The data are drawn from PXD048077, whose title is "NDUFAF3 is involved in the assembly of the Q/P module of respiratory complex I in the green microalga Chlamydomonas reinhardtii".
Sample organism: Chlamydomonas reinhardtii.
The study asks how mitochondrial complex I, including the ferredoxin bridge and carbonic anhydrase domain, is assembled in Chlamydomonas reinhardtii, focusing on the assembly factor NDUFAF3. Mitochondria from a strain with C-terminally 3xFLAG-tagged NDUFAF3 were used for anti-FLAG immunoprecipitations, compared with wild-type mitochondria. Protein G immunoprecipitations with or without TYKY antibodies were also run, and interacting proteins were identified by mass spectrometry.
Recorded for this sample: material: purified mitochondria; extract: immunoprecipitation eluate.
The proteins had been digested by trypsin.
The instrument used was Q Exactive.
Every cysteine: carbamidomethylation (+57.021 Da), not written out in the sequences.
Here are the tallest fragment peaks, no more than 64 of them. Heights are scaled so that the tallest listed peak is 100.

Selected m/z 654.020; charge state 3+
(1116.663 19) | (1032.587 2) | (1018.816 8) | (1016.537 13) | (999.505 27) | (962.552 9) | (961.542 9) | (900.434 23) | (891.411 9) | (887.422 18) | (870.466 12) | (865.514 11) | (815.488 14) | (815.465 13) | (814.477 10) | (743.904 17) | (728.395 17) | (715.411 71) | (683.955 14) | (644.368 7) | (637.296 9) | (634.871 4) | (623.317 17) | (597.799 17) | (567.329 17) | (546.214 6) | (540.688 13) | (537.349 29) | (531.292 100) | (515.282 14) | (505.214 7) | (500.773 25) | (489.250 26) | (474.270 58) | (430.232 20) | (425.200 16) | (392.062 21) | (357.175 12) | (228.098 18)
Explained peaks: {"y4": 474.270, "y5 +G": 531.292, "y6 +L": 644.368, "y7 +A": 715.411, "y8 +V": 814.477, "y9 +F": 961.542, "y10 +A": 1032.587, "b8": 728.395, "b11 +EAA": 999.505, "internal LGGE": 357.175, "y9 isotope": 962.552}
Top candidate: VAASSAQLEAAFVALGGELR, probability 90%
Mods: none
Monoisotopic mass: 1959.0425 Da
Intensity explained: 43%
Cleavages seen: 8 of 19
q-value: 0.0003
Protein match: Uncharacterized protein (CHLRE_18g749797v5, A0A2K3CNK3)
Organism: Chlamydomonas reinhardtii
Measured neutral mass: 1959.038 Da